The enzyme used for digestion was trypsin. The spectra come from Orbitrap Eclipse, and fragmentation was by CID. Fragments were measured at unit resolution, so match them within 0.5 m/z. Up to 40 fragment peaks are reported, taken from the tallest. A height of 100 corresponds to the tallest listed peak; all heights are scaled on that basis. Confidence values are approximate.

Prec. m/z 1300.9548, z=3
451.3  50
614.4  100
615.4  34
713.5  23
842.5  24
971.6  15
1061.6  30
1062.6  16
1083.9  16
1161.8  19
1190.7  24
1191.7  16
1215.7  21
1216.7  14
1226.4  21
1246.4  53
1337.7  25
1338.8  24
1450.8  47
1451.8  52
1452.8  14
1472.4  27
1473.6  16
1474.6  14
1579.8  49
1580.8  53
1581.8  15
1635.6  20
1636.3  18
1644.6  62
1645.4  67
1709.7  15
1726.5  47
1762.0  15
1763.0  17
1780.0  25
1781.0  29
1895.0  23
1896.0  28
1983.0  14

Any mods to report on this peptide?
Yes. The peptide carries the following: a TMTpro tag on the N-terminus and a TMTpro tag on K29.

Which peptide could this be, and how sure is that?
[+304.2071]-GLLGDATEEFIESLDSTTDEEEDEEEVYK[+304.2071]
Match probability: 99%

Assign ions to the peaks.
* 451.3 = y1+
* 614.4 = y2+
* 615.4 = y2+ isotope
* 713.5 = y3+
* 842.5 = y4+
* 971.6 = y5+
* 1061.6 = b8+ or y15++
* 1161.8 = y17++
* 1190.7 = b9+
* 1191.7 = b9+ isotope
* 1215.7 = y7+
* 1216.7 = y7+ isotope
* 1226.4 = y18++
* 1337.7 = b10+
* 1338.8 = b10+ isotope
* 1450.8 = b11+
* 1451.8 = b11+ isotope
* 1579.8 = b12+
* 1580.8 = b12+ isotope
* 1644.6 = b27++
* 1762.0 = b14-H2O+ or y28-NH3++
* 1780.0 = b14+
* 1781.0 = b14+ isotope
* 1895.0 = b15+
* 1896.0 = b15+ isotope

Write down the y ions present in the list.
y1, y2, y3, y4, y5, y7, y17 and y18.

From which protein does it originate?
E3 ubiquitin-protein ligase UBR4 (UBR4, Q5T4S7), residues 4446 to 4474.